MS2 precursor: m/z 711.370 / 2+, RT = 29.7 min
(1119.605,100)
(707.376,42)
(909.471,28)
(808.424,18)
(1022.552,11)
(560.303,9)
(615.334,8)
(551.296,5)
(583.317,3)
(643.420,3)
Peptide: SSQPLTTPFTQSK
Assignment confidence: 90%
Monoisotopic mass: 1420.7198 Da; Share of listed intensity explained: 97%; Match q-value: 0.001; Observed mass: 1420.725 Da; Termini: one end was not made by the enzyme
Interpreted peaks: 1119.605 [y10] | 707.376 [y6] | 909.471 [y8] | 808.424 [y7] | 1022.552 [y9] | 560.303 [y10^2+] | 615.334 [y11-18^2+] | 551.296 [y10-18^2+]

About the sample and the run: The sample was sourced from Arabidopsis thaliana. Sample conditions: strain: Col-0; time: 2.5 weeks growth; medium: soil, 16 hour photoperiod. Cleaved with trypsin. Spectra were acquired on Q Exactive.